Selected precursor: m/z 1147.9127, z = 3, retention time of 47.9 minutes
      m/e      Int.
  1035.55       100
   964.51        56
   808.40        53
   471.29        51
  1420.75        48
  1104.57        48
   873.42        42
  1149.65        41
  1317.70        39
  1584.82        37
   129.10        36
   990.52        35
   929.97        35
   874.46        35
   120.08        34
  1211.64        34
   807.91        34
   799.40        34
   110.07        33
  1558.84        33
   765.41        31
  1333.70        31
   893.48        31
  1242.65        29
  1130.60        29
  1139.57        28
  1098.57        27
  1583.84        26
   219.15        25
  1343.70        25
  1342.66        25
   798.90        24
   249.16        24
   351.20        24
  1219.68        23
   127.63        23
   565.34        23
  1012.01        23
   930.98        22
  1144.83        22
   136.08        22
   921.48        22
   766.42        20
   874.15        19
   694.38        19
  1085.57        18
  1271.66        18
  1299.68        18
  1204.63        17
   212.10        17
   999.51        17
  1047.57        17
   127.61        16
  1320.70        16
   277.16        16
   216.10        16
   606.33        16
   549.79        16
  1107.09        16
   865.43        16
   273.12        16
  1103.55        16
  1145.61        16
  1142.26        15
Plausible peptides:
* KLFHQETDVLMNTGMLYSNAIAAQAETLGFK (99%)
Mods: none | Calculated monoisotopic mass: 3440.7108 Da | Intensity explained: 49% | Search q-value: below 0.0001 | Protein match: Glycoside hydrolase family 57 (Amuc_1868, B2UN71) | Observed mass: 3440.716 Da
Annotation: 351.20 y3, 565.34 y5, 694.38 y6, 765.41 y7, 893.48 y8, 964.51 y9, 1035.55 y10, 1219.68 y12, 1333.70 y13, 1420.75 y14, 1583.84 y15, 999.51 b8, 1098.57 b9, 549.79 b9++, 1211.64 b10, 606.33 b10++, 807.91 b14++, 873.42 b15++, 929.97 b16++, 129.10 y1-H2O, 277.16 y2-NH3, 798.90 b14-H2O++, 799.40 b14-NH3++, 1142.26 parent-NH3+++, 216.10 internal-NT, 273.12 internal-NTG, 110.07 H immonium, 120.08 F immonium, 136.08 Y immonium

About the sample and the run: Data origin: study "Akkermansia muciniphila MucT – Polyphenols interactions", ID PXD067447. The origin of the sample is Akkermansia muciniphila ATCC BAA-835. Experimental condition: strain: MucT (ATCC BAA-835); material: cells; medium: basal medium; treatment: vehicle control; time: 21 h. The proteins were cleaved with trypsin. Fragmentation was carried out by HCD, with Orbitrap Exploris 480 as the instrument.